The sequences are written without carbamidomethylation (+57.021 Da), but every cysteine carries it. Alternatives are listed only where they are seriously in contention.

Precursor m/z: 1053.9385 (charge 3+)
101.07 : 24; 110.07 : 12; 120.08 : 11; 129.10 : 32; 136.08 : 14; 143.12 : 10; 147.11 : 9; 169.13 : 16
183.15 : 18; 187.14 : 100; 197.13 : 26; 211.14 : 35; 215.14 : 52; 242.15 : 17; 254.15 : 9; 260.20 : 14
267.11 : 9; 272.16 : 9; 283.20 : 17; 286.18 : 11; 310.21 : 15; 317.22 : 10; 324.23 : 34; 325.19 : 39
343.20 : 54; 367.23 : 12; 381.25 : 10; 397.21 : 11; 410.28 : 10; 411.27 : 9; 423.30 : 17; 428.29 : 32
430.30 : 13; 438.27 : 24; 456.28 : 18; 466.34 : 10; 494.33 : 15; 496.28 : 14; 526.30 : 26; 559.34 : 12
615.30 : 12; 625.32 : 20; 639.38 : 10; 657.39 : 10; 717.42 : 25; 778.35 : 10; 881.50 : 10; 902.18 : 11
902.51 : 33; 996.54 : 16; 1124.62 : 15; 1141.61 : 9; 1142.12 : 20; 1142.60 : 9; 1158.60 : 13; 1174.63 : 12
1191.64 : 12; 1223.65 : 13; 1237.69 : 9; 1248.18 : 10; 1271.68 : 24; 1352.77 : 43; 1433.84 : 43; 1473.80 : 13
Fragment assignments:
- 110.07: imm. H
- 129.10: y1-18
- 136.08: imm. Y
- 147.11: y1
- 183.15: internal LP-28
- 187.14: a2
- 197.13: b2-18
- 211.14: internal LP
- 215.14: b2
- 242.15: internal LAG
- 260.20: y2
- 267.11: internal HE
- 286.18: b3
- 310.21: internal IPV
- 324.23: internal LPL
- 325.19: b4-18
- 343.20: b4
- 381.25: internal GLPL
- 423.30: internal PLLV
- 428.29: a5
- 438.27: b5-18
- 456.28: b5
- 494.33: internal PLLVA
- 526.30: y4
- 639.38: y5
- 657.39: internal PLLVAY
- 717.42: y12^2
- 881.50: y7
- 996.54: y8
- 1124.62: y9
- 1141.61: y19^2
- 1142.12: y19^2+i
- 1237.69: y10
- 1352.77: y23^2
- 1433.84: y12
Top hit: TLAGLPLLVAYKEDEIPVLKDELIHELK
Match confidence: high, 99%
Formula: C147H243N33O43; Mass error: +3.0 ppm; Bonds covered: 14 of 27; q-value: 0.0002; Species: Homo sapiens; Order not shown by the fragments: T1-L2, P6-V9, A10-I16, P17-V18, E22-L23, H25-E26

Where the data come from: The study covers Escherichia coli and Homo sapiens. Protease used: trypsin. Tandem mass spectra were obtained by HCD.